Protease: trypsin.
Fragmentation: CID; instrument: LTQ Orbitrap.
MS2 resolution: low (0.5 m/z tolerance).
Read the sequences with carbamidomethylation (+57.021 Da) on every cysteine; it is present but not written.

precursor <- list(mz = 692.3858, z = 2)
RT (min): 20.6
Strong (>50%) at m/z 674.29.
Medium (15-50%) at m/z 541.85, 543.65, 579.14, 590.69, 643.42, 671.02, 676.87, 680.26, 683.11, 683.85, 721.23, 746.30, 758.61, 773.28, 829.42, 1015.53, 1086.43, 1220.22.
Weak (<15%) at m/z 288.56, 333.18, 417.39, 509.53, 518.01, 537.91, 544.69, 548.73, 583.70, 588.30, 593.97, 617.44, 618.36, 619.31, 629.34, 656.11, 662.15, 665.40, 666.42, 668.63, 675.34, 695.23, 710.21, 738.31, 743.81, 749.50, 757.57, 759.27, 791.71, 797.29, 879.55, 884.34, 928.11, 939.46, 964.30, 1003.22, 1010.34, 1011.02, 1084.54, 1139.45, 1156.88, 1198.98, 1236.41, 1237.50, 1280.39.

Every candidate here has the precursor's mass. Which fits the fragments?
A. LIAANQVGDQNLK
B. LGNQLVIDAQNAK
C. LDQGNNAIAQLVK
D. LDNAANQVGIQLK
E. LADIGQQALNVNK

LIAANQVGDQNLK, candidate A. Ion matches (b and y): 10 for A, 3 for B, 2 for C, 1 for D and 3 for E.

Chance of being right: 0.99
Peak annotations:
y10(2+): 543.65
y11(2+): 579.14
y5: 617.44
y6: 674.29
y6 isotope: 675.34
precursor-H2O(2+): 683.11
b7: 710.21
b8-H2O: 749.50
y7: 773.28
y8-NH3: 884.34
b10: 1010.34
y9: 1015.53
y10: 1086.43
y11-H2O: 1139.45
b12: 1237.50